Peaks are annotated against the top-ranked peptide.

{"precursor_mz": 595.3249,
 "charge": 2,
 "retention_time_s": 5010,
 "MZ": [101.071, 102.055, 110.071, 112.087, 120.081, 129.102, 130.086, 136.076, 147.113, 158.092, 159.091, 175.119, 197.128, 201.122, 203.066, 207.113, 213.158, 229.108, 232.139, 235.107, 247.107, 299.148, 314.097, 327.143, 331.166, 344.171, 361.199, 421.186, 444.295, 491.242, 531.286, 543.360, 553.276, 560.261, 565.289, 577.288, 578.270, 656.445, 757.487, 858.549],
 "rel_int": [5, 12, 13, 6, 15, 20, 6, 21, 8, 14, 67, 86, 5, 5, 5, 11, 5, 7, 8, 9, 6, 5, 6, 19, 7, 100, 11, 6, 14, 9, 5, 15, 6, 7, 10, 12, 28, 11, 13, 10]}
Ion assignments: y1 = 175.119; y5 = 543.360; y1-NH3 = 158.092; y4 = 444.295; y7 = 757.487; imm. E = 102.055; y6 = 656.445; y8 = 858.549; y2 = 232.139; imm. R-NH3 = 112.087; b3-H2O = 314.097; b2 = 203.066
Interpretation: DSETTLVLVGR (prob. 99%)
Mods: none; Error: +0.2 ppm; Explained intensity: 32%; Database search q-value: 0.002; Peptide ends: one end was not made by the enzyme

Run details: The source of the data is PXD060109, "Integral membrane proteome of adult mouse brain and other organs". Sample organism: Mus musculus. Sample conditions: genotype: wild type; material: lung; extract: integral membrane fraction (carbonate-extracted); time: adult. The enzyme used for digestion was trypsin.